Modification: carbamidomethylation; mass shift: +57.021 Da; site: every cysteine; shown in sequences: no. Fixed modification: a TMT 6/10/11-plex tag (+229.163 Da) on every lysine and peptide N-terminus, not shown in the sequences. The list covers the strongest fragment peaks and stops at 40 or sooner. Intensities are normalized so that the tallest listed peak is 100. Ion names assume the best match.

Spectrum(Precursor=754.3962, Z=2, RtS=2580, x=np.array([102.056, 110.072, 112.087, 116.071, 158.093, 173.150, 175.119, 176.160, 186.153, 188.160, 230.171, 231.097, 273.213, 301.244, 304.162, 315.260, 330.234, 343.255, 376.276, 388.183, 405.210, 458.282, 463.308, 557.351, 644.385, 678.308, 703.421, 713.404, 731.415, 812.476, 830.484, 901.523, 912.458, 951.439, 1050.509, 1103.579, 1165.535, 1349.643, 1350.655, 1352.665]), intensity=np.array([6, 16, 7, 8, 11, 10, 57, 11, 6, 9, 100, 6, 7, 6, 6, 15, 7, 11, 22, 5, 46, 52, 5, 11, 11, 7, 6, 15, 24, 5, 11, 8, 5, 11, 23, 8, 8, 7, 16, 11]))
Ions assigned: 175.119: y1, 304.162: y2, 405.210: y3, 678.308: y6, 951.439: y9, 1050.509: y10, 1165.535: y11, 343.255: b1, 458.282: b2, 557.351: b3, 644.385: b4, 731.415: b5, 830.484: b6, 901.523: b7, 1103.579: b9, 158.093: y1-NH3, 388.183: y3-NH3, 713.404: b5-H2O, 812.476: b6-H2O, 315.260: a1, 703.421: a5, 231.097: int(TE), 102.056: immonium E, 112.087: immonium R-NH3, 230.171: whole tag
Peptide matches:
- LDVSSVASDTER - 99%
Formula: C59[13C]4H107N16[15N]O25; Theoretical neutral mass: 1506.7729 Da; Precursor error: +3.3 ppm; Share of listed intensity explained: 76%; Bond coverage: 10 of 11; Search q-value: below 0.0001; Protein: Lipopolysaccharide-responsive and beige-like anchor protein (Lrba, Q9ESE1); Location: 1241-1252

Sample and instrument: Species of origin: Mus musculus. The peptides come from proteins digested with trypsin. The mass spectrometer was Q Exactive HF.